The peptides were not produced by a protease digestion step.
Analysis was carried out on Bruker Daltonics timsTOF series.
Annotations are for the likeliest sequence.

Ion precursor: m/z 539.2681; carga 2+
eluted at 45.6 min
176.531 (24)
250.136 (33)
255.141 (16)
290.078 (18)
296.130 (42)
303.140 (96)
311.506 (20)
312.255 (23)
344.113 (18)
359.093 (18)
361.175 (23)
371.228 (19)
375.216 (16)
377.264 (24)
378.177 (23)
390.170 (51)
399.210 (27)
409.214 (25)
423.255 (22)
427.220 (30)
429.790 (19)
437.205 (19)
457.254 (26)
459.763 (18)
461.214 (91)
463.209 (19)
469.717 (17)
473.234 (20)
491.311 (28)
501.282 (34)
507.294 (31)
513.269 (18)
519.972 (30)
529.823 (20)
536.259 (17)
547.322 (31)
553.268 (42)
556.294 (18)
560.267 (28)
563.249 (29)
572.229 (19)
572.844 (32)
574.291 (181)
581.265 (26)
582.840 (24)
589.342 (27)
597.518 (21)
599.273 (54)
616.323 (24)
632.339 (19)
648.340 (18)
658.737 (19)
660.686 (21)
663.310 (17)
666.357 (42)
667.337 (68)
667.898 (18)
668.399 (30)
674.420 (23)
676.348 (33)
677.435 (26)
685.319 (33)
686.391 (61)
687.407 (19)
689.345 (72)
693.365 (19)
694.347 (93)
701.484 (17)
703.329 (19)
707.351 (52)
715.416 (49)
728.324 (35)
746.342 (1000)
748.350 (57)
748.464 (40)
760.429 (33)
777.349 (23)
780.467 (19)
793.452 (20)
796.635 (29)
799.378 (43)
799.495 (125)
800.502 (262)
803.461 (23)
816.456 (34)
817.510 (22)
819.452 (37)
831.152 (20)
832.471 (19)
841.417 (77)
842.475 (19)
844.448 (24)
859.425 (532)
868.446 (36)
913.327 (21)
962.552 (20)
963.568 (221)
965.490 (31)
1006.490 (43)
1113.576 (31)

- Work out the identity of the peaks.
  * 303.140 = y2 +HF
* 390.170 = y3 +S
* 461.214 = y4 +A
* 574.291 = y5 +L
* 689.345 = y6 +D
* 746.342 = y7 +G
* 859.425 = y8 +I
* 1006.490 = y9 +F
* 556.294 = y5-H2O
* 728.324 = y7-H2O
* 841.417 = y8-H2O
* 296.130 = ASH internal
* 409.214 = LASH internal

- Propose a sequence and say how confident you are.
  AFIGDLASHF - 0.99

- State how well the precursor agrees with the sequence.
  The error is -6.9 ppm relative to the theoretical m/z of 539.2718.